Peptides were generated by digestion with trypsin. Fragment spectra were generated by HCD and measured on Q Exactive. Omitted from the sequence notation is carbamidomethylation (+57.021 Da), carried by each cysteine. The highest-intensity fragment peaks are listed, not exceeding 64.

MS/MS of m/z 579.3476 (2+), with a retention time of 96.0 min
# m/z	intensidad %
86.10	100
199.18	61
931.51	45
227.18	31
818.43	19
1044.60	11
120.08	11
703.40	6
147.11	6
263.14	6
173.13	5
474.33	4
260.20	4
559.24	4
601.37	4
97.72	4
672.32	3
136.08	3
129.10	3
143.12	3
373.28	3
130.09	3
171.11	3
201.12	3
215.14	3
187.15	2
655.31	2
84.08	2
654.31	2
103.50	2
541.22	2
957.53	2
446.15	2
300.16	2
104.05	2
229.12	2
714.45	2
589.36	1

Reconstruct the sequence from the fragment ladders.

The neutral mass is 1156.681 Da for the 2+ precursor at m/z 579.3476.

Stepping through the y ions from the C-terminus, beginning from water plus a proton (19.018):
y1 147.11: +128.09 = K
y2 260.20: +113.09 = L/I
y3 373.28: +113.08 = L/I
y4 474.33: +101.05 = T
y5 589.36: +115.03 = D
y6 703.40: +114.04 = N
y7 818.43: +115.03 = D
y8 931.51: +113.08 = L/I
y9 1044.60: +113.09 = L/I
How far from the last y ion to MH+? 113.09 = L/I

Answer: the peptide is ILLDNDTLLK, with calculated mass 1156.670 Da. The masses do not tell L from I, so that choice is not read from the ladders.

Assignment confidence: high, 99%
Ion assignments: 84.08 (imm(K-NH3)), 86.10 (imm(L/I)), 129.10 (y_1-H2O), 130.09 (y_1-NH3), 147.11 (y_1), 187.15 (internal TL-CO), 199.18 (a_2), 201.12 (internal LD-CO), 215.14 (internal TL), 227.18 (b_2), 229.12 (internal LD), 260.20 (y_2), 373.28 (y_3), 446.15 (internal DNDT), 474.33 (y_4), 589.36 (y_5), 703.40 (y_6), 818.43 (y_7), 931.51 (y_8), 1044.60 (y_9)